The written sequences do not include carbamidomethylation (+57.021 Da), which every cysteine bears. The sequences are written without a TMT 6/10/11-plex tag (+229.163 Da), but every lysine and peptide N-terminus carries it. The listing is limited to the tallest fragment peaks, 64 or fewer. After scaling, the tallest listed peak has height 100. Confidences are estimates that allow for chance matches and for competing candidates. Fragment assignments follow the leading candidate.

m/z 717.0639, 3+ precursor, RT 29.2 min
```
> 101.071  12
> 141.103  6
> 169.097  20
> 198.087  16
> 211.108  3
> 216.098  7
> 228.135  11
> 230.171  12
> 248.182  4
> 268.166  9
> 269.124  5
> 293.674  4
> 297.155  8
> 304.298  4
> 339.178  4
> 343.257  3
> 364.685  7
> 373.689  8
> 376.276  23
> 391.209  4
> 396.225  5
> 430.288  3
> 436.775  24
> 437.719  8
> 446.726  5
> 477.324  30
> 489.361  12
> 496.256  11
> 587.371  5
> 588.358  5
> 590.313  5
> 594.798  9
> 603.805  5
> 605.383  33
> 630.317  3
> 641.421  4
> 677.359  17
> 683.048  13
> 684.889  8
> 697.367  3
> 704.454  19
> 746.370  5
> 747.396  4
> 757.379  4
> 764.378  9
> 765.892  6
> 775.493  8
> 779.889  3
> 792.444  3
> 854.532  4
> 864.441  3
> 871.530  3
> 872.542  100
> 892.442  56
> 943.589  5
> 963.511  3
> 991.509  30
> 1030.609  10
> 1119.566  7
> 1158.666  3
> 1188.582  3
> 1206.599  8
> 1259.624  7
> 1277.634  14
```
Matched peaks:
  376.276 y1
  477.324 y2
  605.383 y3
  704.454 y4
  775.493 y5
  872.542 y6
  436.775 y6++
  943.589 y7
  1030.609 y8
  1158.666 y9
  343.257 b1
  430.288 b2
  590.313 b3
  677.359 b4
  764.378 b5
  892.442 b6
  991.509 b7
  1119.566 b8
  1206.599 b9
  1277.634 b10
  587.371 y3-H2O
  588.358 y3-NH3
  854.532 y6-H2O
  684.889 y11-NH3++
  746.370 b5-H2O
  1188.582 b9-H2O
  1259.624 b10-H2O
  864.441 a6
  963.511 a7
  141.103 int AP-CO
  169.097 int AP
  198.087 int SQ-H2O
  216.098 int SQ
  228.135 int QV
  268.166 int PAV
  396.225 int PAVQ
  101.071 immonium Q
  230.171 cleaved tag
Interpretation: LSCSSQVQSAPAVQTK (confidence 99%)
Formula: C85[13C]8H159N23[15N]2O30S | Mass error: +3.9 ppm | Share of listed intensity explained: 79% | Backbone bonds with an ion: 15 of 15 | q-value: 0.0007 | Protein: Trifunctional enzyme subunit beta, mitochondrial (Hadhb, Q60587) | Position in protein: 27-42 | Taxon: Rattus norvegicus | Order not fixed by the main ion series: none

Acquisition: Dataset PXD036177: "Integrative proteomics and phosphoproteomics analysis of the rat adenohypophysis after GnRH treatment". The sample was taken from Rattus norvegicus. Sample details: material: adenohypophysis; multiplexed conditions: negative control and GnRH (gonadorelin) treated. Cleavage enzyme: trypsin. Instrument used: Q Exactive HF. Fragmentation used: HCD.